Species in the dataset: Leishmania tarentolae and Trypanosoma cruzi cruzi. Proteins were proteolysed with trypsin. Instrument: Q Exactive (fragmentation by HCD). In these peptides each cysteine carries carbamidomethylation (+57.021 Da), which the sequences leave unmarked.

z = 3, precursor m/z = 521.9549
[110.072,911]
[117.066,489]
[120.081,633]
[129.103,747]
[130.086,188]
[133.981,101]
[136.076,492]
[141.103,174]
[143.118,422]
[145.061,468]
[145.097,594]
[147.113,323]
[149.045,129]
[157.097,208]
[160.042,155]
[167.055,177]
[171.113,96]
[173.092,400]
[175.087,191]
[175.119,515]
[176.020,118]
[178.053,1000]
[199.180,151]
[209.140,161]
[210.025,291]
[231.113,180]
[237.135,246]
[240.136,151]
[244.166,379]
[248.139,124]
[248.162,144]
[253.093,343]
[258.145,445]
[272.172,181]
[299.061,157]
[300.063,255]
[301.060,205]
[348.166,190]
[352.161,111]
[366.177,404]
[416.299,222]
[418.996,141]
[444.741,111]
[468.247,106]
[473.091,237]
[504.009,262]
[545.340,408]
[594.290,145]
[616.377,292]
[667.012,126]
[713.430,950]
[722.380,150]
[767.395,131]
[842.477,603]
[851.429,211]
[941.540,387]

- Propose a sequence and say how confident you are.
  SGLLDHVEPAEKIR [very strong]

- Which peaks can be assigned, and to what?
  713.43 y6
110.07 H immonium
842.48 y7
175.12 y1
117.07 a2
145.06 b2
258.15 b3
545.34 y4
366.18 internal-LDH
941.54 y8
616.38 y5
416.30 y3
851.43 b8
240.14 b3-H2O
722.38 b7
352.16 internal-DHV
468.25 b5-H2O

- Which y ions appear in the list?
  y1, y3, y4, y5, y6, y7 and y8.

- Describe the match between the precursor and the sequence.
  +0.8 ppm, based on a calculated m/z of 521.9545.

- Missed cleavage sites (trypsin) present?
  n = 1; after K12.

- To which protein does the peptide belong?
  Uncharacterized protein (LtaPh_1503300, A0A640KHI2, Leishmania tarentolae), residues 578 to 591.